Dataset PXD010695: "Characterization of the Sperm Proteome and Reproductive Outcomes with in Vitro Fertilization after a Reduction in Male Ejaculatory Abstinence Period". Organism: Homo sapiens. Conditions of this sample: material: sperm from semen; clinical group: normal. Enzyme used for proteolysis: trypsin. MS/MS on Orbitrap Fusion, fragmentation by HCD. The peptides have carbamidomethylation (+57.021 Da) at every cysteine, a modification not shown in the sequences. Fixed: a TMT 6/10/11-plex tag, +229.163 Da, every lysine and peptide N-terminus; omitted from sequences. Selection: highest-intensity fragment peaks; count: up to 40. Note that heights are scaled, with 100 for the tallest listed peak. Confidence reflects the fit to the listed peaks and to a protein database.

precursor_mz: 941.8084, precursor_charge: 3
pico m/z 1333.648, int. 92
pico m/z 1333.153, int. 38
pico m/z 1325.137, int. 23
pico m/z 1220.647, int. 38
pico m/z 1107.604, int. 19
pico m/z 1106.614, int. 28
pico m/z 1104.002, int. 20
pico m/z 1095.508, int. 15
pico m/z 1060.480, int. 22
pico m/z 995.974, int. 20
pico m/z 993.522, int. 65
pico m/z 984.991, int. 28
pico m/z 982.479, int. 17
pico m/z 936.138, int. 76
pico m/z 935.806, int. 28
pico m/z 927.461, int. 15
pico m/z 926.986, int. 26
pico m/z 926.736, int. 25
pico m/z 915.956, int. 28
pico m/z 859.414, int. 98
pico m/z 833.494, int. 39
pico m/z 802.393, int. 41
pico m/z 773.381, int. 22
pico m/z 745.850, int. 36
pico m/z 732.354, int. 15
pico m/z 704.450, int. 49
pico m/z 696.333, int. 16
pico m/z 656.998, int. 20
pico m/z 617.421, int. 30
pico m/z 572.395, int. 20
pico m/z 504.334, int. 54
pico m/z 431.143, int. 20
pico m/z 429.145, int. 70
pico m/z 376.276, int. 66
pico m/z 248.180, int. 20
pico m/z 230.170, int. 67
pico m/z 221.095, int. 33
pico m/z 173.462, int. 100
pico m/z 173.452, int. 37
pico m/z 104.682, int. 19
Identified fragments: whole tag 230.170 | y1 376.276 | y2 504.334 | y3 617.421 | y4 704.450 | b12(2+) 745.850 | b5-NH3 773.381 | b13(2+) 802.393 | y5 833.494 | b14(2+) 859.414 | b15(2+) 915.956 | b7-NH3 927.461 | parent-H2O(3+) 935.806 | parent-NH3(3+) 936.138 | y6 993.522 | b16(2+) 995.974 | b18(2+) 1104.002 | y7 1106.614 | y8 1220.647
Candidates:
* GEMSRPGEVCSALNLCESLQK 0.90
Theoretical neutral mass: 2822.4131 Da
Matched intensity: 55%
Bonds covered: 9 of 20
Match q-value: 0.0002
Taxon: Homo sapiens
Observed mass: 2822.403 Da
Order not fixed by the main ion series: G1-A12